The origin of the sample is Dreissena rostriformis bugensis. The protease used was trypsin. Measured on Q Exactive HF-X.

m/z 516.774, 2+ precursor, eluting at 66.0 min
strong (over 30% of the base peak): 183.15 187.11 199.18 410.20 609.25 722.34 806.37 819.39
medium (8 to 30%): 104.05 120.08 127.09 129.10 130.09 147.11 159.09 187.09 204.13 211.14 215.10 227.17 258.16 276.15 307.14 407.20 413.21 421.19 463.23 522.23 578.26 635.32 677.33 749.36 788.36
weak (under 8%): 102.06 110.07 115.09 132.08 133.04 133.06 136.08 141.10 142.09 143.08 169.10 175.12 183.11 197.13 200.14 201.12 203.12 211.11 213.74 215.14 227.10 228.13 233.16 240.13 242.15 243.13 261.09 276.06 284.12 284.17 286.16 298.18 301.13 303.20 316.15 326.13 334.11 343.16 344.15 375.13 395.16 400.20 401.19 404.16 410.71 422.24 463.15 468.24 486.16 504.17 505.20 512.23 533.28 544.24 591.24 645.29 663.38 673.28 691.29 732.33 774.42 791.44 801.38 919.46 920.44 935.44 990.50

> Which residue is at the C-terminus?
Lysine, K.

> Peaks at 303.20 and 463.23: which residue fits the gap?
Spacing 160.03 -> cysteine (C) with carbamidomethylation, residue mass 160.03.

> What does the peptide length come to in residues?
Residues: 9.

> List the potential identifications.
LIEVDC[+57.0215]VGK
Confidence: 0.99
Not ruled out: -

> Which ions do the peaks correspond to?
187.11 y2-NH3, 199.18 a2, 806.37 y7, 129.10 y1-H2O, 147.11 y1, 578.26 y5, 677.33 y6, 227.17 b2, 463.23 y4, 204.13 y2, 788.36 y7-H2O, 130.09 y1-NH3, 303.20 y3, 375.13 int. VDC[+57.0215], 133.04 immonium C(cam), 102.06 immonium E, 919.46 y8, 326.13 int. EVD-H2O, 344.15 int. EVD

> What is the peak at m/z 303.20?
Ion y3 is the peak at m/z 303.20: the last 3 residues (VGK), charge 1+.

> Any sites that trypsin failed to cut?
Zero.

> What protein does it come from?
ADF-H domain-containing protein (DPMN_093835, A0A9D4R2Y1, Dreissena polymorpha), residues 56 to 64.

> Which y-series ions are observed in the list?
y1, y2, y3, y4, y5, y6, y7 and y8.